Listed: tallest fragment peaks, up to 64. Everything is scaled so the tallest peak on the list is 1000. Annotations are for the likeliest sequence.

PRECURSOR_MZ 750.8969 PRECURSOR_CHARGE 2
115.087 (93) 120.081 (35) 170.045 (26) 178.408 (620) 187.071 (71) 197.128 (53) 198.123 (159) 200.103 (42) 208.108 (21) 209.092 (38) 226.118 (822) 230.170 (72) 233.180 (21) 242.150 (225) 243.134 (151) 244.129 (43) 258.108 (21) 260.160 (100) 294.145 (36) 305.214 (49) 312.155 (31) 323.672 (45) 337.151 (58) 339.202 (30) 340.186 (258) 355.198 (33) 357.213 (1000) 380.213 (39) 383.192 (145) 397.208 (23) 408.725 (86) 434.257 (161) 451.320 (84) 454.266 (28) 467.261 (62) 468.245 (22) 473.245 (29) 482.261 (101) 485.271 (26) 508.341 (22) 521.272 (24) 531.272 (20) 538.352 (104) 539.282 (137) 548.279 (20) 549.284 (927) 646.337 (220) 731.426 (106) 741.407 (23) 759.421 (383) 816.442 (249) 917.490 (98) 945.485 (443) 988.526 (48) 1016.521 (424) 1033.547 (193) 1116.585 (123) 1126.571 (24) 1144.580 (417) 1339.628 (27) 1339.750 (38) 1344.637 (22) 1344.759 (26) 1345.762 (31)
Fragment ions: 357.213 is y3 | 549.284 is b2 | 226.118 is QP internal | 945.485 is b6 | 1016.521 is b7 | 1144.580 is b8 | 759.421 is b4 | 340.186 is y3-17 | 816.442 is b5 | 242.150 is y2-18 | 646.337 is b3 | 434.257 is b1 | 198.123 is QP-28 internal | 243.134 is y2-17 | 383.192 is DPLG internal | 539.282 is y5-17 | 1116.585 is a8 | 731.426 is a4 | 260.160 is y2 | 917.490 is a6 | 187.071 is GE internal | 467.261 is y4-18 | 305.214 is cleaved tag | 988.526 is a7 | 200.103 is AQ internal | 339.202 is y3-18 | 485.271 is y4 | 1126.571 is b8-18 | 397.208 is PLGE internal | 741.407 is b4-18 | 468.245 is y4-17 | 258.108 is GEA internal | 531.272 is b2-18
Putative peptide: (tmtpro)-EDPLGEAQPQI, probability 99%
Mods: a TMTpro tag on the N-terminus | Elemental formula: C59[13C]7H106N14[15N]2O23 | Calculated mass: 1499.7792 Da | Precursor error: +0.0 ppm | Intensity explained: 77% | Residues whose order the peaks leave open: Q10-I11

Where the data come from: Organism of origin: Homo sapiens. Enzymatic digestion was performed using trypsin. Setup: Orbitrap Fusion Lumos, HCD.